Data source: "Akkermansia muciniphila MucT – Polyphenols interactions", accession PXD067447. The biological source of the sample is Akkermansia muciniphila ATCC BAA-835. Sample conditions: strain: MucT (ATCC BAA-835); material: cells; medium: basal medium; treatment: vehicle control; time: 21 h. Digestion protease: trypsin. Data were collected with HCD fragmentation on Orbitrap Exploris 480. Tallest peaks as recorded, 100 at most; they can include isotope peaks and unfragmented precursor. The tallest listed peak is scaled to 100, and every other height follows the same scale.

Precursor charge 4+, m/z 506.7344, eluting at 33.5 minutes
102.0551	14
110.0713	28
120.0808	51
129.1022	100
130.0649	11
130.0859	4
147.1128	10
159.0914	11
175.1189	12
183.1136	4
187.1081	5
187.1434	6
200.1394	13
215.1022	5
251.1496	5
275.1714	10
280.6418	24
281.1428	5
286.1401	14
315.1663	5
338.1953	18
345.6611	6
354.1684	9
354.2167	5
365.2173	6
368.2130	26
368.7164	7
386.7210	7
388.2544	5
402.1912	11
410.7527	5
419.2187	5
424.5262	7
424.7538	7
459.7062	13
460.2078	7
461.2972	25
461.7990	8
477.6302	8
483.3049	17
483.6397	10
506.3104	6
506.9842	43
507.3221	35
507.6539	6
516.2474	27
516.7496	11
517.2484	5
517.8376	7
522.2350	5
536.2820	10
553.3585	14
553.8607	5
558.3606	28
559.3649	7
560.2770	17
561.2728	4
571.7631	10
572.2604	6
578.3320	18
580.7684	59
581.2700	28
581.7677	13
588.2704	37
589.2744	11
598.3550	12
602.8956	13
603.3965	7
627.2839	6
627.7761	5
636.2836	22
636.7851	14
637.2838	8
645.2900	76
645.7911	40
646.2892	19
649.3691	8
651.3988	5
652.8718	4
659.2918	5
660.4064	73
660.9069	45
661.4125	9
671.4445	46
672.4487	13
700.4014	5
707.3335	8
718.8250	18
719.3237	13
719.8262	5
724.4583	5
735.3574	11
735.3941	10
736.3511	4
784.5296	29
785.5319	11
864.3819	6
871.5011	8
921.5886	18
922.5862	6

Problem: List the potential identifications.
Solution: GRMGWFEEICRHSMER
Match probability: 0.99

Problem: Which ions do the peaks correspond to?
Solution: immonium E at 102.0551 | immonium H at 110.0713 | immonium F at 120.0808 | immonium W at 159.0914 | y1 at 175.1189 | b4 at 402.1912 | y7++ at 459.7062 | y7++ M+1 at 460.2078 | y8++ at 516.2474 | y8++ M+1 at 516.7496 | y8++ M+2 at 517.2484 | y4 at 522.2350 | a5 at 560.2770 | y9-H2O++ at 571.7631 | y9-H2O++ M+1 at 572.2604 | y9++ at 580.7684 | y9++ M+1 at 581.2700 | y9++ M+2 at 581.7677 | b5 at 588.2704 | b5 M+1 at 589.2744 | y10-H2O++ at 636.2836 | y10-H2O++ M+1 at 636.7851 | y10-H2O++ M+2 at 637.2838 | y10++ at 645.2900 | y10++ M+1 at 645.7911 | y10++ M+2 at 646.2892 | y5 at 659.2918 | y11++ at 718.8250 | y11++ M+1 at 719.3237 | y11++ M+2 at 719.8262 | b7 at 864.3819
Probable second peptide in the scan: AKDVALHIIGLLGAK [z=3] - y1 at 147.1128 | b2 at 200.1394 | y3 at 275.1714 | b3 at 315.1663 | y4 at 388.2544 | y6 at 558.3606 | b6 at 598.3550 | y7 at 671.4445 | y8 at 784.5296 | y9 at 921.5886